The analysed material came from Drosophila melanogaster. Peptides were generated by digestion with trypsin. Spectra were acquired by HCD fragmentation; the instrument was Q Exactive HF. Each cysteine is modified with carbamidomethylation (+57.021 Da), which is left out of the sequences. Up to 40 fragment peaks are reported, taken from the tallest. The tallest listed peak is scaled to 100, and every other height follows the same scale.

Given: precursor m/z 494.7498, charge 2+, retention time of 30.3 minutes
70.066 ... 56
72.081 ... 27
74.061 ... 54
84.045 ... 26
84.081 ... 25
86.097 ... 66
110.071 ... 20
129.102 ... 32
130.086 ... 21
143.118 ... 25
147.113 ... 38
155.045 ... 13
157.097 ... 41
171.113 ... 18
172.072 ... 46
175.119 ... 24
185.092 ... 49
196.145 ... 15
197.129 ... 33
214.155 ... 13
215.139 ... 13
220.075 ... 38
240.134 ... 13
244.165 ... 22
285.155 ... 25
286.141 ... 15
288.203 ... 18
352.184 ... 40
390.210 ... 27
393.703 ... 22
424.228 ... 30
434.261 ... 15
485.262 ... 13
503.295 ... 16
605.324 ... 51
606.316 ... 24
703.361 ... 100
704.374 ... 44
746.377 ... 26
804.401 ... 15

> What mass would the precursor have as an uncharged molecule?
Multiplying (m/z − 1.00728) by 2 gives a neutral mass of 987.485 Da.

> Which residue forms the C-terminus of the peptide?
Residue: lysine (K).

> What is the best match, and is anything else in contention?
SPTPGDLSSK
How sure: very high
Competing matches: none in contention

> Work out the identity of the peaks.
m/z 147.113: y1 +K
m/z 434.261: y4 +LSS
m/z 703.361: y7 +PGD
m/z 352.184: y7++
m/z 185.092: b2 +SP
m/z 286.141: b3 +T
m/z 129.102: y1-H2O
m/z 130.086: y1-NH3
m/z 393.703: y8-H2O++
m/z 157.097: a2
m/z 70.066: Imm-P
m/z 74.061: Imm-T
m/z 84.081: Imm-K-NH3
m/z 86.097: Imm-L/I

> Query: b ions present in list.
b2 and b3.